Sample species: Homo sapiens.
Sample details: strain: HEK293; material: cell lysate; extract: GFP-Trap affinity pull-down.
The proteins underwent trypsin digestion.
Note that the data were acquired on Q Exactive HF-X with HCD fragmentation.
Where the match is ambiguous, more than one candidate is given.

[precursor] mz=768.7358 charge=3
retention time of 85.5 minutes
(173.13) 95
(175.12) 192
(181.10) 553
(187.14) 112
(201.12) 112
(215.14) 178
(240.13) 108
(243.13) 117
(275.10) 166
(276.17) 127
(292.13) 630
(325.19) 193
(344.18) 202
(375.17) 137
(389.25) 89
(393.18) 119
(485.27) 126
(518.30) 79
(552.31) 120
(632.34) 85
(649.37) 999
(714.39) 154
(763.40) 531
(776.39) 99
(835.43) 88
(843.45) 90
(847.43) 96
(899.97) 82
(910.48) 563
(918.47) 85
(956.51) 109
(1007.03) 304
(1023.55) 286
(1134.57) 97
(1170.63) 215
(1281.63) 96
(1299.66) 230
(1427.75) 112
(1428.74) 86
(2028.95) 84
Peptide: YQTLELEKEFLFNPYLTR
Match probability: 0.99
Mods: none; Elemental formula: C109H162N24O31; Calculated monoisotopic mass: 2303.1838 Da; Precursor error: +0.8 ppm; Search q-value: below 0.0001
Peak annotations:
y5+: 649.37
b2+: 292.13
y7+: 910.48
y6+: 763.40
y16++: 1007.03
y8+: 1023.55
y10+: 1299.66
y9+: 1170.63
int TLE: 344.18
y5++: 325.19
y1+: 175.12
int TL: 215.14
b2-NH3+: 275.10
y11++: 714.39
b3-H2O+: 375.17
y2+: 276.17
y4+: 552.31
b3+: 393.18
int LE: 243.13
int TL-CO: 187.14
y11+: 1427.75
y15++: 956.51
b9+: 1134.57
b10+: 1281.63
y3+: 389.25
y5-NH3+: 632.34
y14++: 899.97
int KEFL: 518.30